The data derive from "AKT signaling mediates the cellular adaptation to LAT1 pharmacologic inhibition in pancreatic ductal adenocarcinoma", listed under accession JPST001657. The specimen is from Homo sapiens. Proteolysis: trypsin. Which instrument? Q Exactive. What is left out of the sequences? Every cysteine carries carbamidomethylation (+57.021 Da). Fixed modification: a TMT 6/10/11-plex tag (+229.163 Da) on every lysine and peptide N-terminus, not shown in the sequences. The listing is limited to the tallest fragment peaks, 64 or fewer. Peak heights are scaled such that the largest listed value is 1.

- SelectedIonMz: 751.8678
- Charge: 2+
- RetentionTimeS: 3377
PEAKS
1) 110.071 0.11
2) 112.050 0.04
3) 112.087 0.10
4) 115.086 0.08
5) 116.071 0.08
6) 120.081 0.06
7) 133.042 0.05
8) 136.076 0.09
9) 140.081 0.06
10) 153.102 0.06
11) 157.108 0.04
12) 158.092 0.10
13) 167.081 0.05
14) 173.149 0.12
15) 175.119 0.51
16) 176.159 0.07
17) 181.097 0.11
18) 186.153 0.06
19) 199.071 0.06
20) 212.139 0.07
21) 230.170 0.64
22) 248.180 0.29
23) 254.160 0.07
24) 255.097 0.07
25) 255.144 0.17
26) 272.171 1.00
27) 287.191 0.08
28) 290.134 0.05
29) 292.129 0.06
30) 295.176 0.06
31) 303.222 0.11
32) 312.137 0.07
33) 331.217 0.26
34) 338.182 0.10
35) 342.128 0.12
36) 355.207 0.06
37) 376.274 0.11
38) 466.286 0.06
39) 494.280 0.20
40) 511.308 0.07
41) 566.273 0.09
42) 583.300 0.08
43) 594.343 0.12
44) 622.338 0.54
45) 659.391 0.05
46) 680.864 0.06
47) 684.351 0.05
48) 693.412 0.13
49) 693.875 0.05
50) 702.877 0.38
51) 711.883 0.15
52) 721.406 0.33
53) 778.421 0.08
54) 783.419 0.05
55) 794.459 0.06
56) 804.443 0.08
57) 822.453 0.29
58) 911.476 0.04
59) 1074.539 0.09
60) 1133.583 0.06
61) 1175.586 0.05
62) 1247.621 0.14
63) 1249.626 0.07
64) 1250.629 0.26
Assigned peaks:
175.119	y1
272.171	y2
331.217	b1
494.280	b2
622.338	b3
721.406	b4
822.453	b5
157.108	y1-H2O
158.092	y1-NH3
254.160	y2-H2O
255.144	y2-NH3
355.207	y3-H3PO4
583.300	y5-H3PO4
684.351	y6-H3PO4
783.419	y7-H3PO4
911.476	y8-H3PO4
1074.539	y9-H3PO4
804.443	b5-H2O
1133.583	b8-H3PO4
303.222	a1
466.286	a2
594.343	a3
693.412	a4
794.459	a5
702.877	p-H3PO4 2+
292.129	int. YQ
112.087	R-NH3 immonium
136.076	Y immonium
230.170	intact tag
Rank 1: TYQVTPMT(ph)PR 99%
Chemical formula: C60[13C]4H105N15[15N]O21PS
Monoisotopic mass: 1501.7203 Da
Error: +0.5 ppm
Intensity explained: 65%
Backbone bonds with an ion: 7 of 9
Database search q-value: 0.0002
From protein: Disks large-associated protein 5 (DLGAP5, Q15398)
Position in protein: 322-331
Observed mass: 1501.721 Da
Residues whose order the peaks leave open: P6-T8